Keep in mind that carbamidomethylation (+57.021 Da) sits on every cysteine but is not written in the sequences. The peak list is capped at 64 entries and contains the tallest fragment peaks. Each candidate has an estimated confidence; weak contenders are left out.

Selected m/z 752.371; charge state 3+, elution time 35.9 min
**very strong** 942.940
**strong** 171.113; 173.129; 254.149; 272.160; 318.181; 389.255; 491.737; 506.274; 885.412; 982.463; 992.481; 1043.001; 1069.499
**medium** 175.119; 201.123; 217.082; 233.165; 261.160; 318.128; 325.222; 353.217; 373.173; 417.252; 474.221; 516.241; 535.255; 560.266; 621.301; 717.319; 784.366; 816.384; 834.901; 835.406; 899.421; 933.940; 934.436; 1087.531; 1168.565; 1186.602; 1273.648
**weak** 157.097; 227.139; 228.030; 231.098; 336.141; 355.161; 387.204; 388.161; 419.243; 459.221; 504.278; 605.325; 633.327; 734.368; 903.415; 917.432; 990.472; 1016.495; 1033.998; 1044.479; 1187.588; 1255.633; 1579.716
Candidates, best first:
1. GITVSESRQEVSPTYDSLMR, very high
Modifications: none
Explained intensity: 70%
Cleavages seen: 14 of 19
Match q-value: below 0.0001
Neutral mass: 2254.091 Da
Residues the ladder does not order: G1-I2, S7-E10, L18-M19
Peak assignments: 171.113 is b2; 173.129 is internal TV-CO; 175.119 is y1; 201.123 is internal TV; 217.082 is internal SE; 254.149 is b3-H2O; 272.160 is b3; 353.217 is b4-H2O; 419.243 is y3; 491.737 is y8++; 506.274 is y4; 535.255 is y9++; 621.301 is y5; 784.366 is y6; 834.901 is y14++; 835.406 is y14++ iso1; 885.412 is y7; 899.421 is y15++; 933.940 is y16-H2O++; 934.436 is y16-NH3++; 942.940 is y16++; 982.463 is y8; 992.481 is y17++; 1033.998 is y18-H2O++; 1043.001 is y18++; 1069.499 is y9; 1087.531 is b10; 1168.565 is y10; 1186.602 is b11; 1255.633 is b12-H2O; 1273.648 is b12

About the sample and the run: Organism: Caulobacter vibrioides. Sample conditions: strain: NA1000 derivative; material: cells; extract: anti-FLAG co-immunoprecipitation after formaldehyde crosslinking. Enzyme used for proteolysis: trypsin. For these measurements the instrument was Q Exactive Plus and fragmentation was done by HCD.